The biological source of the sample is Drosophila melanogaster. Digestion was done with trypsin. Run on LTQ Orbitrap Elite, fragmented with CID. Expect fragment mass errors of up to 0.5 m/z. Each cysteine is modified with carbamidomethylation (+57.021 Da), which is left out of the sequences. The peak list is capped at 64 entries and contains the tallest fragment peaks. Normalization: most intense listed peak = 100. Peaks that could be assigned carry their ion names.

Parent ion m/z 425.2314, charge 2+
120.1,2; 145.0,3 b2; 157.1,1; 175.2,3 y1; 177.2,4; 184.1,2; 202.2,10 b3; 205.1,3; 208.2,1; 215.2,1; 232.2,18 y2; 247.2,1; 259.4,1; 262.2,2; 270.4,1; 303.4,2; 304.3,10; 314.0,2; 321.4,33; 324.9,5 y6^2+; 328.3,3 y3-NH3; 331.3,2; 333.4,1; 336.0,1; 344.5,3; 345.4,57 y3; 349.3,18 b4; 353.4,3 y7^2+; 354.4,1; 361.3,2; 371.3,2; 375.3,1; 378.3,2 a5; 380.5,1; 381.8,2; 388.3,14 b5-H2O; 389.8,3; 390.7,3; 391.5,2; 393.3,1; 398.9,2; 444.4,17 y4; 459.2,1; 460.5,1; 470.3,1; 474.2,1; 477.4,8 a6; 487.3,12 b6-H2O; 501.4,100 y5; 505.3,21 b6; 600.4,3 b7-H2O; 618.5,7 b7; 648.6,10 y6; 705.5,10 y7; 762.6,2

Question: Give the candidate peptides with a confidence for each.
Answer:
1) SGGFGVIGR 99%

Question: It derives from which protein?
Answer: Period circadian protein (per, P07663), residues 323 to 331.

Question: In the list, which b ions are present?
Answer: b2, b3, b4, b6 and b7.